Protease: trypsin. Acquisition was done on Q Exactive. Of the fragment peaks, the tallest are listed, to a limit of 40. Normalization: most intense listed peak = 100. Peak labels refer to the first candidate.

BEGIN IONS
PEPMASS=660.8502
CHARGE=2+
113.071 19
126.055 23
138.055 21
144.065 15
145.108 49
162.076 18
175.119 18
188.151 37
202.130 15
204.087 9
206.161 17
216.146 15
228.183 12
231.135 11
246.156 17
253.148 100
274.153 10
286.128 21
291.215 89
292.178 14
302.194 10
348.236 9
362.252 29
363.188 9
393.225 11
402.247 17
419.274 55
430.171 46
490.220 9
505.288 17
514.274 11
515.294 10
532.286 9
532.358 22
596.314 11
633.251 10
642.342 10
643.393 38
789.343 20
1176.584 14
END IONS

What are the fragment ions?
291.22 -> y1 | 362.25 -> y2 | 419.27 -> y3 | 532.36 -> y4 | 202.13 -> b1 | 490.22 -> b3 | 789.34 -> b6 | 402.25 -> y3-NH3 | 643.39 -> y5-NH3 | 302.19 -> a2 | 145.11 -> tag ion

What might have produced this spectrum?
(+144.10)-GQC(+57.02)GNQIGAK(+144.10)
Probability correct: 0.99

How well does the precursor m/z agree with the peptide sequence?
Theoretical m/z 660.8503; mass error -0.1 ppm.

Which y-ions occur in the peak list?
y1, y2, y3 and y4.

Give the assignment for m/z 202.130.
The annotation at m/z 202.130 is b1, which stands for the first residue (G), charge 1+.

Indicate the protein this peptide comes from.
Tubulin beta-3 chain (Tubb3, Q9ERD7), residues 10 to 19; the same sequence is also encoded elsewhere (other genes: 6).